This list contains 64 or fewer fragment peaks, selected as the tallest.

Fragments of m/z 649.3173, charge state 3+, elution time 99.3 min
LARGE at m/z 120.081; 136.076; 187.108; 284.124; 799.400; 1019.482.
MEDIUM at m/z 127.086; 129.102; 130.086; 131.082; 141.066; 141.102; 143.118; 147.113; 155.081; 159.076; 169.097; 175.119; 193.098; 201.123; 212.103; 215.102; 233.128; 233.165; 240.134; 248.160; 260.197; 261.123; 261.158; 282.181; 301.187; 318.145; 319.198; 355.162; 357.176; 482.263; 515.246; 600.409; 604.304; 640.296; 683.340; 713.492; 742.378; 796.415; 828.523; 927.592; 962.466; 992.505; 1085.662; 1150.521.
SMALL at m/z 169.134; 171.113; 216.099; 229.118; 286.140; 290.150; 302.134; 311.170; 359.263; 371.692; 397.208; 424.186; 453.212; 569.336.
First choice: ASAGLDPAIMGYGPYYATK (prob. 0.99)
PTMs: none
Molecular formula: C89H132N20O27S
Calculated monoisotopic mass: 1944.9292 Da
Precursor error: +0.5 ppm
Intensity explained: 52%
Bond coverage: 12 of 18
Precursor neutral mass: 1944.930 Da
Cleavage: one end was not made by the enzyme
Peaks accounted for: 147.113 y1 | 248.160 y2 | 319.198 y3 | 482.263 y4 | 742.378 y6 | 371.692 y6(2+) | 799.400 y7 | 962.466 y8 | 1019.482 y9 | 1150.521 y10 | 159.076 b2 | 515.246 b6 | 683.340 b8 | 796.415 b9 | 129.102 y1-H2O | 130.086 y1-NH3 | 301.187 y3-H2O | 141.066 b2-H2O | 212.103 b3-H2O | 131.082 a2 | 216.099 internal SAG | 282.181 internal PAI | 284.124 internal DPA | 286.140 internal GLD | 318.145 internal YGP | 357.176 internal AGLD | 397.208 internal LDPA | 424.186 internal PYY | 136.076 imm(Y)

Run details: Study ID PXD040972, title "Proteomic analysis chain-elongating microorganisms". The sample: organism: Clostridium kluyveri-dominated enrichment culture; material: cell pellet; medium: mineral medium. Proteins were subjected to digestion with trypsin. Instrument = Q Exactive; fragmentation = HCD.